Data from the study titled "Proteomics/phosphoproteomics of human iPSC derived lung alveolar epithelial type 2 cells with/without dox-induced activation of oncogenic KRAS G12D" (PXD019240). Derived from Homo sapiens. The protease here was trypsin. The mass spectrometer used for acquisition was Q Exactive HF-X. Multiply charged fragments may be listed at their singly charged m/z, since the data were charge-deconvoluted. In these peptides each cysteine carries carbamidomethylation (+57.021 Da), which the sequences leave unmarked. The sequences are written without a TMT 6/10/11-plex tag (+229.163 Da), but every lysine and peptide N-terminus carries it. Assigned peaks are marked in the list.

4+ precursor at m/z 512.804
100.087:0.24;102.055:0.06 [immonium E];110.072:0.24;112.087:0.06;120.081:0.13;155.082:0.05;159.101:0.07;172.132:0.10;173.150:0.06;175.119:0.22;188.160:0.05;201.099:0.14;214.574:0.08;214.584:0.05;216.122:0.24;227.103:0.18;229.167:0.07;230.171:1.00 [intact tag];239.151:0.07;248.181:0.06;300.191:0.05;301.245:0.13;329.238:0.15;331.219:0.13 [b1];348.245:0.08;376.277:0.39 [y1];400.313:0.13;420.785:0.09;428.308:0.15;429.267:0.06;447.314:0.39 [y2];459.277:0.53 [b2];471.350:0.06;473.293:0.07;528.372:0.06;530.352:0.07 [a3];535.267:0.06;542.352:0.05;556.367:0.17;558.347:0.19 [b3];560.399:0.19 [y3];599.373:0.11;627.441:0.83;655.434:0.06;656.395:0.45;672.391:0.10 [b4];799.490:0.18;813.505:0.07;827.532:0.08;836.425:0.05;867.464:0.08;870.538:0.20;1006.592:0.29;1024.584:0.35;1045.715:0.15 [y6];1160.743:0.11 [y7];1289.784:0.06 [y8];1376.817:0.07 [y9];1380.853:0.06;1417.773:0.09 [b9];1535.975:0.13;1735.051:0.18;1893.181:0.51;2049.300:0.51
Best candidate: TQVNSEDKGALAK, 0.99
Theoretical neutral mass: 2047.1882 Da
Share of listed intensity explained: 32%
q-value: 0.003
Termini: one end was not made by the enzyme